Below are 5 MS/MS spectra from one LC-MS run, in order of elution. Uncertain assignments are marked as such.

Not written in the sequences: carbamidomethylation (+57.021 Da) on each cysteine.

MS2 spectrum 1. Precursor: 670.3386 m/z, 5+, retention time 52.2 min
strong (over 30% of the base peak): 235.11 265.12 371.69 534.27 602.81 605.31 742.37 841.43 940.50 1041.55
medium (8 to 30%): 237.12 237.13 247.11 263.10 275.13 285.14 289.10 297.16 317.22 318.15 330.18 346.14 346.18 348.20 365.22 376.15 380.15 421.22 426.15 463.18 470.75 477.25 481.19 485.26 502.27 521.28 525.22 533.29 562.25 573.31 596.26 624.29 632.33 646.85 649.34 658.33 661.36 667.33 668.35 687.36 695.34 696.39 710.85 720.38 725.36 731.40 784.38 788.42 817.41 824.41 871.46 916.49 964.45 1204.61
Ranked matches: unidentified

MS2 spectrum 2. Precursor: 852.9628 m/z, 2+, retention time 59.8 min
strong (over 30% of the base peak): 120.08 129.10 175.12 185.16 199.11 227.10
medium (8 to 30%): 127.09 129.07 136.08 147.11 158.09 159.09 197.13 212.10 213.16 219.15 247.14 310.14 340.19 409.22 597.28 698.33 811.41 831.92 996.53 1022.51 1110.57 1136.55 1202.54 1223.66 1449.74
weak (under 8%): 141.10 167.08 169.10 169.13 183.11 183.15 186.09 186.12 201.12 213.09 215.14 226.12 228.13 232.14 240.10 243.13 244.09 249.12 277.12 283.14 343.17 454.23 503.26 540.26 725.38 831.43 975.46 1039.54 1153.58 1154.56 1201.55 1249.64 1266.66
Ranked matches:
1. VLPELNGK(carb)LTGMSFR (medium, 65%)
2. (carb)-VLPELNGKLTGMSFR (very low, 25%)
The peaks do not settle the modification site.
Ions assigned under the best match: F immonium 120.08 | y1-NH3 158.09 | y1 175.12 | a2 185.16 | b2 213.16 | internal LPE 340.19 | internal NGK(carb) 343.17 | y3 409.22 | internal PELN 454.23 | y4 540.26 | y5 597.28 | y6 698.33 | y7 811.41 | y9-NH3 1022.51 | y9 1039.54 | y10-NH3 1136.55 | y10 1153.58 | y11-NH3 1249.64 | y11 1266.66

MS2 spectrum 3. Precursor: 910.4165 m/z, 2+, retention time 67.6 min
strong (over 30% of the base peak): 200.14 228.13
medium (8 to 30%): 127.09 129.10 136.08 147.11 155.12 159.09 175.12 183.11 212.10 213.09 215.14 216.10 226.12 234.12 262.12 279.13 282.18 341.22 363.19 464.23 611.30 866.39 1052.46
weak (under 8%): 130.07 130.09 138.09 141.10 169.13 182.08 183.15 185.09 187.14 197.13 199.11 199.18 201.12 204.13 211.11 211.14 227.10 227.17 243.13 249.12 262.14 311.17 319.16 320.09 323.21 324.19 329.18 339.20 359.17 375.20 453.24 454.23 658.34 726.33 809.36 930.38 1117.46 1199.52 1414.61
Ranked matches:
1. NLLTN(deam)FWGM(ox)DFTTDK (fairly high, 85%)
Ions assigned: y1-H2O 129.10 | y1-NH3 130.09 | y1 147.11 | W immonium 159.09 | internal LT-CO 187.14 | internal LT-H2O 197.13 | internal LL-CO 199.18 | a2 200.14 | b2-NH3 211.11 | internal LT 215.14 | internal LL 227.17 | b2 228.13 | internal FT 249.12 | y2 262.14 | internal GM(ox)D 320.09 | b3-H2O 323.21 | b3-NH3 324.19 | b3 341.22 | y4 464.23 | y5 611.30 | y6 726.33 | y7-CH4SO 809.36 | y8-CH4SO 866.39 | y8 930.38 | y9-CH4SO 1052.46

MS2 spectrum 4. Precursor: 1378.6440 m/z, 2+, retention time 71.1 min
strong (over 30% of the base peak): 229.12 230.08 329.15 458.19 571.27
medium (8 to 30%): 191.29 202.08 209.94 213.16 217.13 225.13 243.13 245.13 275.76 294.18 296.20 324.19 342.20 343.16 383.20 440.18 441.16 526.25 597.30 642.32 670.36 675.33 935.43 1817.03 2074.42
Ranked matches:
1. NDVELVAINDPFITTDYM(ox)TYMFK (low, 45%)
2. NDVELVAINDPFITTDYMTYM(ox)FK (very low, 15%)
The peaks do not settle the modification site.
Ions assigned under the best match: a2 202.08 | internal LV 213.16 | internal PF-CO 217.13 | internal VE 229.12 | b2 230.08 | internal EL 243.13 | internal PF 245.13 | y2 294.18 | internal VEL-H2O 324.19 | b3 329.15 | internal VEL 342.20 | internal IND 343.16 | b4-H2O 440.18 | b4-NH3 441.16 | b4 458.19 | b5 571.27 | internal PFITTD 675.33 | y7-CH4SO 935.43

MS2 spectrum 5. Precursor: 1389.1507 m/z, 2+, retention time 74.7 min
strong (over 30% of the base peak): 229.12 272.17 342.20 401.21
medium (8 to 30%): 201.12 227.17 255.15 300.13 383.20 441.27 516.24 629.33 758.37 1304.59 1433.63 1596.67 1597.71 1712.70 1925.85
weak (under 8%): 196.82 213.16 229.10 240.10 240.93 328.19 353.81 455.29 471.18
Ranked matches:
1. IDILVNNAAEQYECGSVE(me)EIDEPR (very low, 35%)
Ions assigned: a2 201.12 | internal LV 213.16 | internal IL 227.17 | b2 229.12 | y2-NH3 255.15 | y2 272.17 | internal NNA 300.13 | b3 342.20 | y3-H2O 383.20 | y3 401.21 | internal DILV 441.27 | b4 455.29 | y4 516.24 | y5 629.33 | y6 758.37 | y11 1304.59 | y12 1433.63 | y13 1596.67

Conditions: Proteolysis was carried out with trypsin. Spectra were acquired by HCD fragmentation.